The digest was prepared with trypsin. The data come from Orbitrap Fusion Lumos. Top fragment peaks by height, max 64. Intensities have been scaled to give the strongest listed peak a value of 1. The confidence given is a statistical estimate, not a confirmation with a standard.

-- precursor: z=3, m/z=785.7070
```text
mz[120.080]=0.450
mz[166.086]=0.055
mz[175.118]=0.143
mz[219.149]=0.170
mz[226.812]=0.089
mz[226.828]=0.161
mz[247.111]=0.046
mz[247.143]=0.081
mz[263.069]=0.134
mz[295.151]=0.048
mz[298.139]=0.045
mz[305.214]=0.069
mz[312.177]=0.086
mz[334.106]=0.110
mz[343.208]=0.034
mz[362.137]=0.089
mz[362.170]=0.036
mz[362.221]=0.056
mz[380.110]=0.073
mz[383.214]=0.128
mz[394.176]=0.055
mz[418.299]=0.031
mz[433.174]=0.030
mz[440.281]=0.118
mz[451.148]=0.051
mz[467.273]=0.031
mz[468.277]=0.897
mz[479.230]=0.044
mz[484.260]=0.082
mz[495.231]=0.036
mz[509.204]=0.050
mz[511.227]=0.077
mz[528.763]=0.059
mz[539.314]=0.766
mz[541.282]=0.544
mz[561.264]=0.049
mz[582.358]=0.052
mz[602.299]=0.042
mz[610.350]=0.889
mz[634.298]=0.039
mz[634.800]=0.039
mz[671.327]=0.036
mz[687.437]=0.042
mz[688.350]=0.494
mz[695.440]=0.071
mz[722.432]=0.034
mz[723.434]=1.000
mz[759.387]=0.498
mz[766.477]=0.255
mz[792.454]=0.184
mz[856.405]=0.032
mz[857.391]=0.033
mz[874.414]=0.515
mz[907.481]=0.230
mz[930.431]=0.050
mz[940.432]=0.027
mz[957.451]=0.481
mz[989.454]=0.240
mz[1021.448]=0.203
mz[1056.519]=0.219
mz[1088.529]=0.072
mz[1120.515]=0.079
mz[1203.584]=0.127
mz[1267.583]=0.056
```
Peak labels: y1 +R 175.118; y2 +H 312.177; y3 +A 383.214; y4 +T 484.260; y5 +G 541.282; y6 +F 688.350; y7 +A 759.387; y9 +M(+15.99)D 1021.448; y9^2+ 511.227; y10 +V 1120.515; y11 +F 1267.583; y11^2+ 634.298; b1 +(+304.21)-Y 468.277; b2 +A 539.314; b3 +A 610.350; b4 +L 723.434; b6 +C(+47.98)D 989.454; b7 +V 1088.529; y2-NH3 295.151; y6-NH3 671.327; y8-NH3 857.391; y9-CH4SO 957.451; y9-CH4SO^2+ 479.230; y10-CH4SO 1056.519; y11-CH4SO 1203.584; y11-CH4SO^2+ 602.299; a1 440.281; a3 582.358; a4 695.440; int. VF-CO 219.149; int. VM(+15.99) 247.111; int. VF 247.143; int. M(+15.99)D 263.069; int. M(+15.99)DA 334.106; int. VM(+15.99)D 362.137; int. DVF 362.170; int. LC(+47.98)D 380.110; int. FVM(+15.99) 394.176; int. VM(+15.99)DA 433.174; int. ALC(+47.98)D 451.148; int. FVM(+15.99)D 509.204; immonium F 120.080; cleaved tag 305.214; y11^2+ 13C 634.800
Proposed sequence: (+304.21)-YAALC(+47.98)DVFVM(+15.99)DAFGTAHR, probable, 90%
Mods: a TMTpro tag on the N-terminus, trioxidation on C5 and oxidation on M10
Precursor error: -0.2 ppm
Explained intensity: 82%
Cleavages seen: 15 of 17
Observed mass: 2354.099 Da
Order not fixed by the main ion series: C5-D6, M10-D11